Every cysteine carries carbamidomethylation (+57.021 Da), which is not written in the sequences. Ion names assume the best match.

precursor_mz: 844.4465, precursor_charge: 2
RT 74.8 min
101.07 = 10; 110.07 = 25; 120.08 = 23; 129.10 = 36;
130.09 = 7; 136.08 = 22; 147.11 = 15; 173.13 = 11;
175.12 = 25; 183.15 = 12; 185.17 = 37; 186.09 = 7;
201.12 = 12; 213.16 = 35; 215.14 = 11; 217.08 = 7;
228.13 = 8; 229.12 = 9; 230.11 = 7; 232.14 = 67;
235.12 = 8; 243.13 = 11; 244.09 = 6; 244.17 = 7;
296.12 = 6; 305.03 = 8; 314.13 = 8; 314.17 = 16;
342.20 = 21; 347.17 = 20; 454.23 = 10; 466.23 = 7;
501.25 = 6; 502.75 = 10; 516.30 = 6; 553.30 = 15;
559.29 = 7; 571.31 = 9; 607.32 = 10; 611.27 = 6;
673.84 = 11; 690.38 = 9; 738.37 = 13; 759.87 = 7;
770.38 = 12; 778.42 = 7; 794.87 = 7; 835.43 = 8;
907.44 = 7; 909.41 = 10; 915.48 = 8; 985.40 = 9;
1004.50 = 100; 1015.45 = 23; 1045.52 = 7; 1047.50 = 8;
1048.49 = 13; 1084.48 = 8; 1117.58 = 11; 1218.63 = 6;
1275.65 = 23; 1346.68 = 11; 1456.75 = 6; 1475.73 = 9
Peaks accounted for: 175.12 y1+ +R; 232.14 y2+ +G; 347.17 y3+ +N(deam); 607.32 y5+ +FL; 770.38 y6+ +Y; 907.44 y7+ +H; 454.23 y7++; 1004.50 y8+ +P; 502.75 y8++; 1117.58 y9+ +L; 559.29 y9++; 1218.63 y10+ +T; 1275.65 y11+ +G; 1346.68 y12+ +A; 673.84 y12++; 1475.73 y13+ +E; 738.37 y13++; 213.16 b2+ +VL; 342.20 b3+ +E; 571.31 b6+ +AGT; 1456.75 b13+; 553.30 b6-H2O+; 185.17 a2+; 201.12 int. LN(deam)-CO; 215.14 int. TL; 229.12 int. LN(deam); 230.11 int. AGT; 235.12 int. PH; 243.13 int. LE; 314.17 int. LEA; 110.07 imm(H); 120.08 imm(F); 136.08 imm(Y)
Top hit: VLEAGTLPHYFLN(deam)GR (confidence 99%)
Molecular formula: C78H118N20O22
Calculated monoisotopic mass: 1686.8730 Da
Precursor error: +3.3 ppm
Cleavages seen: 12 of 14
Protein's organism: Homo sapiens
Measured neutral mass: 1686.878 Da
Order taken from the database: V1-L2, F11-L12

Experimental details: The biological material was derived from Homo sapiens. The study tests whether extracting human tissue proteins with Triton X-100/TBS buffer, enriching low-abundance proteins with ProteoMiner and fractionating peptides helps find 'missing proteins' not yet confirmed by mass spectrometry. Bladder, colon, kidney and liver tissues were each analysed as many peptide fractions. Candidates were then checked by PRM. Sample conditions: material: bladder tissue; method: LC-MS/MS, Q Exactive HF. Protease used: trypsin. Method used for fragmentation: HCD.